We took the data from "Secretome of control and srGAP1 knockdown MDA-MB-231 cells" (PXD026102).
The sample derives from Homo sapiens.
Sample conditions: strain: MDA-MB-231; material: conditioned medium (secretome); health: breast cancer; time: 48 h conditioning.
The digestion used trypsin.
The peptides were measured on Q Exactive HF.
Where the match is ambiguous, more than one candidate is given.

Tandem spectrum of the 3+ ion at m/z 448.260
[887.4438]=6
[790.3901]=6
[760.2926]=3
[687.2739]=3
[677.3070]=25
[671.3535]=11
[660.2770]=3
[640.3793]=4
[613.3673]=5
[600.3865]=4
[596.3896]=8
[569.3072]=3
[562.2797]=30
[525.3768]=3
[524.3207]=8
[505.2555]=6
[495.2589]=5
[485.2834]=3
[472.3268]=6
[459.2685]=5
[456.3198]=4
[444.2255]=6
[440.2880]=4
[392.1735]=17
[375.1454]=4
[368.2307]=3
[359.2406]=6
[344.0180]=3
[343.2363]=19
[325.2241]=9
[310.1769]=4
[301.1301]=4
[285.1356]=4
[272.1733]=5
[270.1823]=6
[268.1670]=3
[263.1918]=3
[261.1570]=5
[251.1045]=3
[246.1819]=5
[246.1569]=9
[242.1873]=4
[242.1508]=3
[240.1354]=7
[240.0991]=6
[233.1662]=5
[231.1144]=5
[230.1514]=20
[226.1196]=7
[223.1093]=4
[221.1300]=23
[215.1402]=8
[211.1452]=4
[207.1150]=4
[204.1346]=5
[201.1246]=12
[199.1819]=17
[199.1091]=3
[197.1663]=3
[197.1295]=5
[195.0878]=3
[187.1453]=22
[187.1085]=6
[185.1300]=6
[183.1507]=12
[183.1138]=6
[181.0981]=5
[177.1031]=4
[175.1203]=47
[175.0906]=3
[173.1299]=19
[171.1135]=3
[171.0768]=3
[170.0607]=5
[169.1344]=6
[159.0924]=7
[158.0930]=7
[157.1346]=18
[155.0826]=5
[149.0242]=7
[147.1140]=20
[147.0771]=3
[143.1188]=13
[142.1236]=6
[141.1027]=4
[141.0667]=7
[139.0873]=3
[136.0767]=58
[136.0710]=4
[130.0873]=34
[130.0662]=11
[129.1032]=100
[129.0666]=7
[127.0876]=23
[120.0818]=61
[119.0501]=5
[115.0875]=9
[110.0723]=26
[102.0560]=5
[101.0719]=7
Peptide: ITKIPLN[+0.9840]GLGC[+57.0215]R 0.99
Molecular formula: C58H103N17O17S; Share of listed intensity explained: 22%; From protein: Hepatocyte growth factor receptor (MET, P08581); Position in protein: 510-521; Observed mass: 1341.758 Da; Order taken from the database: I1-T2, G10-C11
Fragment annotation: y1-NH3 (158.0930); y1 (175.1203); a2 (187.1453); b2-H2O (197.1295); b2 (215.1402); b3-H2O (325.2241); b3 (343.2363); y3-NH3 (375.1454); y3 (392.1735); internal TKIP (440.2880); y8^2 (444.2255); b4 (456.3198); y4 (505.2555); y5 (562.2797); y6-NH3 (660.2770); y6 (677.3070); y7 (790.3901); y8 (887.4438)